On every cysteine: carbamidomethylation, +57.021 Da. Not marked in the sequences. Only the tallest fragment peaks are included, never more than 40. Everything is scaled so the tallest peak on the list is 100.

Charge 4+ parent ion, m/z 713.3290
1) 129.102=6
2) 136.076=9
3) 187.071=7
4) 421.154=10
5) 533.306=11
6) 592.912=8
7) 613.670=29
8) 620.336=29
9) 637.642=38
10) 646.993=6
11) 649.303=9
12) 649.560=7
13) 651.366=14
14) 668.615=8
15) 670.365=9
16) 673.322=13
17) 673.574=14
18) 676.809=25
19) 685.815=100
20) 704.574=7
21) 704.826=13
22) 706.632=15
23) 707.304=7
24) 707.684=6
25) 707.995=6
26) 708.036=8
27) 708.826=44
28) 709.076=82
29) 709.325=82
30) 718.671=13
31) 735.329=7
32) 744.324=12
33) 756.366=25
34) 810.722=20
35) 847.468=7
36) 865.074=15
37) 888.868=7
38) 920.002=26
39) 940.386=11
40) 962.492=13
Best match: CPYYIQDSGTHVGCHLDNLSGLTSR
Est. probability: 90%
Chemical formula: C120H184N36O41S2 | Monoisotopic mass: 2849.2861 Da | Error: +0.3 ppm | Backbone bonds with an ion: 11 of 24
Ion assignments:
533.306  y5
620.336  y6
847.468  y8
962.492  y9
637.642  y18^3
718.671  y20^3
756.366  y21^3
810.722  y22^3
865.074  y23^3
673.322  y24^4
421.154  b3
940.386  b7
668.615  b17^3
706.632  b18^3
744.324  b19^3
708.826  prec-H2O^4
709.076  prec-NH3^4
136.076  immonium Y
673.574  y24^4 13C
709.325  prec-NH3^4 13C

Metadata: The sample: run type: standard. MS/MS fragmentation: HCD. The sample consists of synthetic peptides.